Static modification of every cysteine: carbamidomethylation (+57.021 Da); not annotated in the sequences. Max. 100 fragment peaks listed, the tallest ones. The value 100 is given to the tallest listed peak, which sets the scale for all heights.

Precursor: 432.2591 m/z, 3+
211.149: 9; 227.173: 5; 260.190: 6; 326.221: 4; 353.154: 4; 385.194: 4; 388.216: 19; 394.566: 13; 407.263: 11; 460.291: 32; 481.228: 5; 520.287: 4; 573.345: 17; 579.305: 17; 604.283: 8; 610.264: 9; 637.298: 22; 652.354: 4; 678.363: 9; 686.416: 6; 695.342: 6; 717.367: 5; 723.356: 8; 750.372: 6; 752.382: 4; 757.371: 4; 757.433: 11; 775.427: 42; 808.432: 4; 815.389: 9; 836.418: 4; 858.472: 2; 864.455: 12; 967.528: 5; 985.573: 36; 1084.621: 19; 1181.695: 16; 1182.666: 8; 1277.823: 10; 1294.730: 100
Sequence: LPVPIPVGHHTK - 99%
Mods: none
Molecular formula: C61H99N17O14
Monoisotopic mass: 1293.7557 Da
Precursor error: -0.2 ppm
Cleavages seen: 7 of 11
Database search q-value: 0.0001
From protein: Vitellogenin-A1 (LOC108714181, A0A1L8GLM1)
Residues: 1511-1522
Measured neutral mass: 1293.755 Da
Peak labels: y5 at 579.305, y6 at 678.363, y7 at 775.427, y7++ at 388.216, y9 at 985.573, y10 at 1084.621, y11 at 1181.695, y11+++ at 394.566, b2 at 211.149, b4 at 407.263

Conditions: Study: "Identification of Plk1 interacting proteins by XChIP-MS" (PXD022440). The sample is from Xenopus laevis. The study asks which chromatin-bound and nuclear proteins interact with Polo-like kinase 1 during unperturbed DNA replication in Xenopus egg extracts. Sperm nuclei replicated in extract for 15 or 60 minutes were cross-linked, their chromatin was sheared, and it was immunoprecipitated with anti-Plk1 or pre-immune control serum before shotgun proteomics. Formaldehyde cross-linked nuclei, sonication, immunoprecipitation with anti-Plk1 or pre-immune serum on protein A Sepharose, short SDS-PAGE, in-gel trypsin digestion; nanoRSLC C18 75 cm, 180 min gradient, TripleTOF 4600, DDA top 20 CID. The sample: material: chromatin immunoprecipitate from sperm nuclei replicated in egg extract; extract: formaldehyde cross-linked chromatin immunoprecipitation, in-gel tryptic digest. The protease here was trypsin. Acquired on TripleTOF 4600.